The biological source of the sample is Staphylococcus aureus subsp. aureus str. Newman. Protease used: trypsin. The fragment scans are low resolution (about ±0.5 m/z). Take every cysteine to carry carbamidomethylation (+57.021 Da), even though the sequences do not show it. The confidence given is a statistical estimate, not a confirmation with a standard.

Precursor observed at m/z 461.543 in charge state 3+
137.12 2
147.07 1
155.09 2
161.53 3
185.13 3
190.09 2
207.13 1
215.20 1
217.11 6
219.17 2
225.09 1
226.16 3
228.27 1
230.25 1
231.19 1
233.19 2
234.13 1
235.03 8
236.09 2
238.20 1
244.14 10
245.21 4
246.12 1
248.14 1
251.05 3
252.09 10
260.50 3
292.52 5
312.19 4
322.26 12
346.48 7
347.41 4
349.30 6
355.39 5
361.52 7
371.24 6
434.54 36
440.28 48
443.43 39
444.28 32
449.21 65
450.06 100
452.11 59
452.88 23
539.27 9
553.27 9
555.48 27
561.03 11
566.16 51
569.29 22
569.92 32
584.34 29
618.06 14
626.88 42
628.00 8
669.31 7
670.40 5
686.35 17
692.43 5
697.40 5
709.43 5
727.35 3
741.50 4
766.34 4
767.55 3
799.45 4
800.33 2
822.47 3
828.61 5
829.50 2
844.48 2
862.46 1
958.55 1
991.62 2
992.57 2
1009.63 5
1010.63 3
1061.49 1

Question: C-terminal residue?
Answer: Arginine, R.

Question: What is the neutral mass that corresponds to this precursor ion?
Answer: Multiplying (m/z − 1.00728) by 3 gives a neutral mass of 1381.607 Da.

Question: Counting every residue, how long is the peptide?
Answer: Residue count: 11.

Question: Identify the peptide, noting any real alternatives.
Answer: NHGTEFLM(+15.99)DHR(+10.01), 99%

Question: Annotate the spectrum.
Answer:
* 185.13 = y1+
* 235.03 = b2-NH3+
* 252.09 = b2+
* 322.26 = y2+
* 349.30 = y5++
* 539.27 = b5+
* 566.16 = y9++
* 584.34 = y4+
* 669.31 = b6-NH3+
* 686.35 = b6+
* 697.40 = y5+
* 799.45 = b7+
* 800.33 = b7+ 13C
* 844.48 = y6+
* 1061.49 = b9+

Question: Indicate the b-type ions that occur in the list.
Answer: b2, b5, b6, b7 and b9.

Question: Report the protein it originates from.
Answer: Asparagine--tRNA ligase (asnS, A6QH05), residues 107 to 117.

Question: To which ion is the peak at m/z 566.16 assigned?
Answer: Ion: y9++. m/z: 566.16. Corresponds to the last 9 residues (GTEFLMDHR), charge 2+.